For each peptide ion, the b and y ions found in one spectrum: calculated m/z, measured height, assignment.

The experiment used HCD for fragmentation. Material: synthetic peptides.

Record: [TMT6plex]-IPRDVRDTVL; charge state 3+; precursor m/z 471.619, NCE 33
#1 132.102[76%] "y1"
#2 231.170[12%] "y2"
#3 298.708[40%] "b3^2+"
#4 343.254[40%] "b1"
#5 356.221[100%] "b4^2+"
#6 483.806[12%] "b6^2+"
#7 535.801[28%] "y9^2+"
#8 541.319[16%] "b7^2+"
#9 591.843[12%] "b8^2+"
#10 702.414[56%] "y6"
#11 711.435[8%] "b4"
#12 817.441[20%] "y7"

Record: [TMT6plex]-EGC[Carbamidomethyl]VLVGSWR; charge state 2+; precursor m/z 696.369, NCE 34
#1 175.119[100%] "y1"
#2 359.213[66%] "b1"
#3 361.198[13%] "y2"
#4 416.234[18%] "b2"
#5 448.230[6%] "y3"
#6 505.252[34%] "y4"
#7 576.265[43%] "b3"
#8 604.320[19%] "y5"
#9 675.333[95%] "b4"
#10 717.404[26%] "y6"
#11 788.417[99%] "b5"
#12 816.473[14%] "y7"
#13 887.486[59%] "b6"
#14 944.507[28%] "b7"
#15 976.503[10%] "y8"
#16 1031.539[34%] "b8"
#17 1033.525[54%] "y9"

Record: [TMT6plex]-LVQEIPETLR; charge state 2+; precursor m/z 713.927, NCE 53
#1 175.119[100%] "y1"
#2 288.203[14%] "y2"
#3 343.254[87%] "b1"
#4 389.251[13%] "y3"
#5 442.323[48%] "b2"
#6 518.293[1%] "y4"
#7 570.381[38%] "b3"
#8 615.346[8%] "y5"
#9 699.424[27%] "b4"
#10 728.430[4%] "y6"
#11 812.508[2%] "b5"

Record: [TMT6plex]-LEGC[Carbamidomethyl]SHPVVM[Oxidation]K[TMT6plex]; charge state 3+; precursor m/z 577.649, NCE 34
#1 262.159[2%] "y2^2+"
#2 311.693[15%] "y3^2+"
#3 343.254[6%] "b1"
#4 361.228[2%] "y4^2+"
#5 376.276[24%] "y1"
#6 409.754[100%] "y5^2+"
#7 457.224[77%] "b6^2+"
#8 472.297[9%] "b2"
#9 478.283[3%] "y6^2+"
#10 505.750[11%] "b7^2+"
#11 523.311[22%] "y2"
#12 529.318[4%] "b3"
#13 555.284[37%] "b8^2+"
#14 604.818[11%] "b9^2+"
#15 622.380[33%] "y3"
#16 630.326[1%] "y9^2+"
#17 678.336[1%] "b10^2+"
#18 689.349[13%] "b4"
#19 694.847[1%] "y10^2+"
#20 721.448[7%] "y4"
#21 776.381[35%] "b5"
#22 818.501[22%] "y5"
#23 913.440[35%] "b6"

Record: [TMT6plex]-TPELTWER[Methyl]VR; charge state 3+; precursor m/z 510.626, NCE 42
#1 175.119[59%] "y1"
#2 222.656[23%] "y3^2+"
#3 274.187[8%] "y2"
#4 331.218[80%] "b1"
#5 380.217[5%] "y5^2+"
#6 430.741[5%] "y6^2+"
#7 444.304[8%] "y3"
#8 487.283[14%] "y7^2+"
#9 557.313[100%] "b3"
#10 600.330[51%] "y9^2+"
#11 628.845[11%] "b8^2+"
#12 670.397[33%] "b4"
#13 678.380[7%] "b9^2+"
#14 759.426[7%] "y5"
#15 771.445[16%] "b5"
#16 957.524[8%] "b6"
#17 1086.567[6%] "b7"
#18 1102.600[4%] "y8"
#19 1199.653[8%] "y9"

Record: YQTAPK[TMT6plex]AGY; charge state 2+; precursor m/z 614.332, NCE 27
#1 182.081[1%] "y1"
#2 292.129[37%] "b2"
#3 382.729[12%] "y5^2+"
#4 393.177[12%] "b3"
#5 418.247[2%] "y6^2+"
#6 459.766[3%] "b6^2+"
#7 464.214[4%] "b4"
#8 468.771[3%] "y7^2+"
#9 495.285[1%] "b7^2+"
#10 523.795[5%] "b8^2+"
#11 532.801[2%] "y8^2+"
#12 667.398[4%] "y4"
#13 764.450[100%] "y5"
#14 835.488[26%] "y6"
#15 918.525[2%] "b6"
#16 936.535[61%] "y7"

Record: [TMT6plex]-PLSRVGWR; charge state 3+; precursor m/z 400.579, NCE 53
#1 175.119[100%] "y1"
#2 327.223[9%] "b1"
#3 337.198[1%] "y5^2+"
#4 342.224[5%] "b4^2+"
#5 361.198[8%] "y2"
#6 380.714[3%] "y6^2+"
#7 418.220[27%] "y3"
#8 437.256[5%] "y7^2+"
#9 440.307[26%] "b2"
#10 513.308[1%] "b7^2+"
#11 517.288[13%] "y4"
#12 527.339[9%] "b3"

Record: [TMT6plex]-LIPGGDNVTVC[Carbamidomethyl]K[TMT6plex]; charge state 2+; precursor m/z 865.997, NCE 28
#1 343.254[32%] "b1"
#2 376.276[6%] "y1"
#3 456.338[100%] "b2"
#4 536.306[9%] "y2"
#5 610.413[2%] "b4"
#6 635.375[4%] "y3"
#7 638.332[15%] "y10^2+"
#8 694.874[8%] "y11^2+"
#9 736.422[7%] "y4"
#10 782.461[10%] "b6"
#11 835.491[1%] "y5"
#12 896.504[1%] "b7"
#13 949.534[15%] "y6"
#14 995.572[2%] "b8"
#15 1064.561[1%] "y7"
#16 1096.620[2%] "b9"
#17 1121.582[2%] "y8"
#18 1178.604[3%] "y9"
#19 1195.688[2%] "b10"
#20 1275.656[76%] "y10"
#21 1355.719[2%] "b11"
#22 1388.740[7%] "y11"